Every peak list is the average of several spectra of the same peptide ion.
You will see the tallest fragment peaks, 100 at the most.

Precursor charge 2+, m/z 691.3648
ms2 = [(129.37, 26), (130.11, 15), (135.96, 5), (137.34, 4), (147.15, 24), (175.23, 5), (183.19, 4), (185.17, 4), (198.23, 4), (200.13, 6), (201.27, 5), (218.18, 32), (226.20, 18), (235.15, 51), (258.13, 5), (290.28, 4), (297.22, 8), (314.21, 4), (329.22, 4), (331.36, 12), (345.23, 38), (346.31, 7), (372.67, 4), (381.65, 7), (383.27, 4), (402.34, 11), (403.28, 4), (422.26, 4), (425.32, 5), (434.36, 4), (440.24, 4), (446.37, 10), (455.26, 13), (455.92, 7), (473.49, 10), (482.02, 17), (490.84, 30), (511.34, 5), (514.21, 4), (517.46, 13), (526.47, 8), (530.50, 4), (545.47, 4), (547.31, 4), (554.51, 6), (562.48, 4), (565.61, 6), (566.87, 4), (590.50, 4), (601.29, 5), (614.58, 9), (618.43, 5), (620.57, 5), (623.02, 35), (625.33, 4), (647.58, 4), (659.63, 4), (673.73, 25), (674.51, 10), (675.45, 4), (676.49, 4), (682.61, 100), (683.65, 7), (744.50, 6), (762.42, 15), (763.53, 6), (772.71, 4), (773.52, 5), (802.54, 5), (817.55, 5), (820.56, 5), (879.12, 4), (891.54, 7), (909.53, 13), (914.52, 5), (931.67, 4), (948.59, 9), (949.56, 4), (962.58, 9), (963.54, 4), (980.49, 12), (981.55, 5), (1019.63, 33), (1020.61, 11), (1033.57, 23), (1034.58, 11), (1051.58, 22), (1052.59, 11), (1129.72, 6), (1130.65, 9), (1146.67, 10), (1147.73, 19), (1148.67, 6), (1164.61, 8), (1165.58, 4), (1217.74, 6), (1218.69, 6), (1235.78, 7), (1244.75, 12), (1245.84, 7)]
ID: HPQAQEAFAALAK 99%
Monoisotopic mass: 1380.7150 Da
Explained intensity: 66%
What each peak is: 682.61 (p-H2O++); 235.15 (b2); 345.23 (b3-H2O); 623.02 (y12++); 1019.63 (y10); 218.18 (y2); 490.84 (b9++); 147.15 (y1); 1033.57 (b10-H2O); 1051.58 (b10); 1147.73 (y11); 762.42 (b7); 130.11 (y1-NH3); 455.26 (b8++ or y5-H2O); 909.53 (b8); 1244.75 (y12); 331.36 (y3); 980.49 (b9); 1020.61 (y10 iso1); 1052.59 (b10 iso1); 402.34 (y4); 473.49 (y5); 1146.67 (b11-H2O); 1130.65 (y11-NH3); 962.58 (b9-H2O); 948.59 (y9); 1164.61 (b11); 526.47 (b10++); 891.54 (b8-H2O); 1235.78 (b12); 1245.84 (y12 iso1); 763.53 (b7 iso1); 1217.74 (b12-H2O); 744.50 (b7-H2O); 1148.67 (y11 iso1); 1129.72 (y11-H2O); 820.56 (y8); 620.57 (y6); 802.54 (y8-H2O); 981.55 (b9 iso1); 403.28 (y4 iso1); 545.47 (b5-NH3); 562.48 (b5); 434.36 (b4); 949.56 (y9 iso1); 1165.58 (b11 iso1)

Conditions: The sample originates from Zea mays. The technique used to fragment the peptides was HCD. Fragment tolerance: 0.5 m/z.